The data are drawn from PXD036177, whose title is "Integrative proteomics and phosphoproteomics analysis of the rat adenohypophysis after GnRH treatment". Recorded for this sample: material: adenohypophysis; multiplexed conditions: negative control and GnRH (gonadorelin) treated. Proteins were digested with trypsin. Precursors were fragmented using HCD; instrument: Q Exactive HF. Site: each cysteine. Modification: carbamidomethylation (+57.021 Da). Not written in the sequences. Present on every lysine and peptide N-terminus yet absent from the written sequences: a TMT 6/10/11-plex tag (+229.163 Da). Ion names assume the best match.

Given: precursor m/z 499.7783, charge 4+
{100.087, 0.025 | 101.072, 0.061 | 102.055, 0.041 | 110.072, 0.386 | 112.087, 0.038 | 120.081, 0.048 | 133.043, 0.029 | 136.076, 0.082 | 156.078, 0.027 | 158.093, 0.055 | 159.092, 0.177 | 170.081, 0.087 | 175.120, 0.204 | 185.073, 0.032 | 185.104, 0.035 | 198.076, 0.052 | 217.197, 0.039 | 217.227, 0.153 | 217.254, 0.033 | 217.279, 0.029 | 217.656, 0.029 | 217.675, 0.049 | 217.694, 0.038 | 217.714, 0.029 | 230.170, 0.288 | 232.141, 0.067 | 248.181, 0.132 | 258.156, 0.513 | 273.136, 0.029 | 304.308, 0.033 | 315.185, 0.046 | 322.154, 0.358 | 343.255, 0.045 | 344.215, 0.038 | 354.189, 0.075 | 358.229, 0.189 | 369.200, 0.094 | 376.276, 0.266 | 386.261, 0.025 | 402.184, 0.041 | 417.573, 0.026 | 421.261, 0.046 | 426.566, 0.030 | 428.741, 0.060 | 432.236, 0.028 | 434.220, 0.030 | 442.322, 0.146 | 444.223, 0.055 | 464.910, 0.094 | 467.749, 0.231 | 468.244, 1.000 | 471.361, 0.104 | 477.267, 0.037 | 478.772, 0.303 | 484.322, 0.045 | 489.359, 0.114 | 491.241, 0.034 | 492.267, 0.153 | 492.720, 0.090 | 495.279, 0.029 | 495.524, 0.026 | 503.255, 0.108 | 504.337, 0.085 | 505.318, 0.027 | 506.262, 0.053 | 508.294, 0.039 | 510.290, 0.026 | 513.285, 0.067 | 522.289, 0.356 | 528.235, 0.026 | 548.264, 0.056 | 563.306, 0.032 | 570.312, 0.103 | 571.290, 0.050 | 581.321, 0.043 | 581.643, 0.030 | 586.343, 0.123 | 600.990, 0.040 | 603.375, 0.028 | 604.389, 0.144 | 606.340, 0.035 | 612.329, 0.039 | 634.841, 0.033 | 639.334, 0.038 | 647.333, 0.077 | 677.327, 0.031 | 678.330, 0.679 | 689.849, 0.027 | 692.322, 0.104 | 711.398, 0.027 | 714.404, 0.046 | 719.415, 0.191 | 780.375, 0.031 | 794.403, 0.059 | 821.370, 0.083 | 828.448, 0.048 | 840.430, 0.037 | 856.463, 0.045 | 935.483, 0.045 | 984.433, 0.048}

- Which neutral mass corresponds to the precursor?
  From (m/z − 1.00728) × 4 we get 1995.084 Da.

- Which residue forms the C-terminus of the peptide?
  Lysine, written K.

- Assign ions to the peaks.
  376.276: y1; 489.359: y2; 604.389: y3; 719.415: y4; 856.463: y5; 428.741: y5^2+; 477.267: y6^2+; 634.841: y9^2+; 315.185: b4^2+; 421.261: b6^2+; 478.772: b7^2+; 522.289: b8^2+; 639.334: b10^2+; 426.566: b10^3+; 464.910: b11^3+; 503.255: b12^3+; 612.329: b4-NH3; 711.398: b5-NH3; 513.285: b8-H2O^2+; 495.279: precursor-H2O^4+; 495.524: precursor-NH3^4+; 322.154: internal-SPH; 102.055: imm. E; 110.072: imm. H; 112.087: imm. R-NH3; 230.170: whole tag

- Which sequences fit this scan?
  - RGGEVLDSPHDDIK (confidence 99%)

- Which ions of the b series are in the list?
  b4, b6, b7, b8, b10, b11 and b12.

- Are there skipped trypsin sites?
  The sequence shows 1: after R1.

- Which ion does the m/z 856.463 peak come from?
  At m/z 856.463 the ion is y5, which denotes the last 5 residues (HDDIK), charge 1+.